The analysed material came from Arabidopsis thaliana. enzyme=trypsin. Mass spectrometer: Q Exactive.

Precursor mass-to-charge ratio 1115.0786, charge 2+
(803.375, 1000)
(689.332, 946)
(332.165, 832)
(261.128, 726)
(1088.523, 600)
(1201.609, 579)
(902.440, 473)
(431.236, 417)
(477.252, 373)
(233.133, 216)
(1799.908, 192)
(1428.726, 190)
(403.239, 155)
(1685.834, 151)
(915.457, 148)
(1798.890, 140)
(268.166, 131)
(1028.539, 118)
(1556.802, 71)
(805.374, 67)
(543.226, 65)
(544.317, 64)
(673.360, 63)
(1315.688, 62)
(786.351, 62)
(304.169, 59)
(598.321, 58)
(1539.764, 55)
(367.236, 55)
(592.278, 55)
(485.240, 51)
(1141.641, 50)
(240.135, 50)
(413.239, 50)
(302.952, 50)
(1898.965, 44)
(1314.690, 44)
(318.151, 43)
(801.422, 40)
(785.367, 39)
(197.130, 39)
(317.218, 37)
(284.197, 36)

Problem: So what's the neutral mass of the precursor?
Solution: 2228.143 Da, calculated as (m/z − 1.00728) × 2.

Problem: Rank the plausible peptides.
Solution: M(ox)LAVLEQNILWVNPDC(cam)GLK, almost certain, 99%

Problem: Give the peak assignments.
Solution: 803.375 -> y7; 689.332 -> y6; 332.165 -> b3; 261.128 -> b2; 1088.523 -> y9; 1201.609 -> y10; 902.440 -> y8; 431.236 -> b4; 477.252 -> y4; 233.133 -> a2; 1428.726 -> y12; 403.239 -> a4; 1685.834 -> y14; 915.457 -> b8; 268.166 -> b3-CH4SO; 1028.539 -> b9; 1556.802 -> y13; 543.226 -> internal-PDC(cam)GL; 544.317 -> b5; 673.360 -> b6; 1315.688 -> y11 isotope; 786.351 -> y7-NH3; 304.169 -> a3; 1539.764 -> y13-NH3; 367.236 -> b4-CH4SO; 592.278 -> y5; 485.240 -> internal-LEQN; 1141.641 -> b10; 413.239 -> internal-AVLE; 1314.690 -> y11; 801.422 -> b7; 785.367 -> y7-H2O; 197.130 -> b2-CH4SO; 317.218 -> y3; 284.197 -> internal-LAV

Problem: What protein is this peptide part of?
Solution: 5-methyltetrahydropteroyltriglutamate--homocysteine methyltransferase 1 (MS1, O50008), residues 718 to 736 (not unique: other genes encoding it, 4).

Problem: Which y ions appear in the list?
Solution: y3, y4, y5, y6, y7, y8, y9, y10, y11, y12, y13 and y14.

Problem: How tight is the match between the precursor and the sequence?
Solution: Theoretical m/z = 1115.0739, thus error = +4.2 ppm.

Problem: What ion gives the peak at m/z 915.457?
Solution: Identity of m/z 915.457: b8 - the first 8 residues (MLAVLEQN), charge 1+.